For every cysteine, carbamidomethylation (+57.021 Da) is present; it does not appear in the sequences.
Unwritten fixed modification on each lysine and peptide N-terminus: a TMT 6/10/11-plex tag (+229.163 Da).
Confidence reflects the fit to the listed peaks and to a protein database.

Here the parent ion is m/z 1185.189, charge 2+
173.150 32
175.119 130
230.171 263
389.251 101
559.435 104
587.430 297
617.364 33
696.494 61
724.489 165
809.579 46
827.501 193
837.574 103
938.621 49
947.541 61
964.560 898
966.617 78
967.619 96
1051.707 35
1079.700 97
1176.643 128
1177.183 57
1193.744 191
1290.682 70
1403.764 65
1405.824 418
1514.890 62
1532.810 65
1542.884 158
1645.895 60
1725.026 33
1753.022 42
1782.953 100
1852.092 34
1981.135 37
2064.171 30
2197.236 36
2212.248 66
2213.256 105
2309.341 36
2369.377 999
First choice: KHLEINPDHPIVETLR, high, 99%
Molecular formula: C101[13C]8H179N27[15N]2O29
Theoretical neutral mass: 2368.3633 Da
Matched intensity: 94%
Bonds covered: 12 of 15
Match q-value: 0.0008
From protein: Heat shock protein HSP 90-beta (HSP90AB1, P08238)
Order not shown by the fragments: P7-D8, P10-I11, T14-L15
Peak annotations: y(1) 175.12, whole tag 230.17, y(3) 389.25, a(1) 559.44, b(1) 587.43, y(5) 617.36, a(2) 696.49, b(2) 724.49, a(3) 809.58, y(7) 827.50, b(3) 837.57, a(4) 938.62, y(8)-17 947.54, y(8) 964.56, b(4) 966.62, b(4) iso1 967.62, a(5) 1051.71, b(5) 1079.70, y(10) 1176.64, b(6) 1193.74, y(11) 1290.68, y(12) 1403.76, b(8) 1405.82, a(9) 1514.89, y(13) 1532.81, b(9) 1542.88, y(14) 1645.90, a(11) 1725.03, b(11) 1753.02, y(15) 1782.95, b(12) 1852.09, b(13) 1981.14, b(14)-18 2064.17, prec 2369.38

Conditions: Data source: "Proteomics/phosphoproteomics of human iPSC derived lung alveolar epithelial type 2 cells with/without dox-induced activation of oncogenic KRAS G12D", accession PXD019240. Sample species: Homo sapiens. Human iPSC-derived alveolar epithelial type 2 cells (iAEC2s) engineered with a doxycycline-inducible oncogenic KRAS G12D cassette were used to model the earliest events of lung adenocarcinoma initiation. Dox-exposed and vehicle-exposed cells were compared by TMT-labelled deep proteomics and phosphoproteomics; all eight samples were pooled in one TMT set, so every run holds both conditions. Recorded for this sample: strain: iPSC line with NKX2-1 GFP and SFTPC tdTomato reporters; material: iPSC-derived alveolar epithelial type 2 cells; genotype: doxycycline-inducible KRAS G12D in AAVS1; extract: whole proteome; tmt mix: doxycycline vs vehicle. The protease used was trypsin. What were the spectra measured on? Q Exactive HF-X. Fragment m/z values are singly charged equivalents where a charge could be assigned, and as recorded otherwise.